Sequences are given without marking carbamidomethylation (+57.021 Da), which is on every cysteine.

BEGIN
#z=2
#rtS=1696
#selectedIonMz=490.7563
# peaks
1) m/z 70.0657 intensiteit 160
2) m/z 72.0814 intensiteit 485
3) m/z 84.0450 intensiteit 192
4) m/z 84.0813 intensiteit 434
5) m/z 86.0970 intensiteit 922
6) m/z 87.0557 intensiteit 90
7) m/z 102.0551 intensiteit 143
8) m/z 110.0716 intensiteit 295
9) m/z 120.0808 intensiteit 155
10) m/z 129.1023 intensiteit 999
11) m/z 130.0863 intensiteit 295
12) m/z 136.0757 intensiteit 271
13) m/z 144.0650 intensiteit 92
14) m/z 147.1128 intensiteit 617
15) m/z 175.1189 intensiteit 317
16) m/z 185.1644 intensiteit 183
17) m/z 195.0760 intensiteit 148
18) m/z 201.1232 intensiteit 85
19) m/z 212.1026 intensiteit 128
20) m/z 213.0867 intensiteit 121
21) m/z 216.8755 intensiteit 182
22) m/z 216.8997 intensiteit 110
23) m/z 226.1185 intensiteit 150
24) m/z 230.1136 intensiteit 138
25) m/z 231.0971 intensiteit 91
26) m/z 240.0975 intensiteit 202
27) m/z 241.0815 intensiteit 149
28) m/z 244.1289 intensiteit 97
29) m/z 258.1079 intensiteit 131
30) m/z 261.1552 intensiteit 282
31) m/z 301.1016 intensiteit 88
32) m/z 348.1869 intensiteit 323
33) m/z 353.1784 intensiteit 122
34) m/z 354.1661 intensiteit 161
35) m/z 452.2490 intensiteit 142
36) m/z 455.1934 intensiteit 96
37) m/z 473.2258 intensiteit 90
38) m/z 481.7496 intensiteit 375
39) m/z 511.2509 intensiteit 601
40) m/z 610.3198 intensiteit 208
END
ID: QELVYSNK (confidence 0.99)
Mods: none
Chemical formula: C43H69N11O15
Precursor mass error: +0.6 ppm
Matched intensity: 75%
Backbone bonds with an ion: 6 of 7
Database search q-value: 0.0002
Source protein: Optineurin (Optn, Q8K3K8)
Residues: 355-362
Order not fixed by the main ion series: Q1-E2
Assigned peaks: 72.0814 (Imm-V); 84.0450 (Imm-E-H2O); 84.0813 (Imm-K-NH3); 86.0970 (Imm-L/I); 87.0557 (Imm-N); 102.0551 (Imm-E); 129.1023 (y1-H2O); 130.0863 (y1-NH3); 136.0757 (Imm-Y); 147.1128 (y1); 230.1136 (a2); 240.0975 (b2-H2O); 241.0815 (b2-NH3); 244.1289 (y2-NH3); 258.1079 (b2); 261.1552 (y2); 348.1869 (y3); 353.1784 (b3-H2O); 354.1661 (b3-NH3); 452.2490 (b4-H2O); 481.7496 (prec-H2O++); 511.2509 (y4); 610.3198 (y5)

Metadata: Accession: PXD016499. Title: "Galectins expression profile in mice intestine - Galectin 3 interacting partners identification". Source species: Mus musculus. Experimental condition: strain: C57BL/6; material: jejunum enterocytes. The protease here was trypsin. The method of fragmentation was HCD.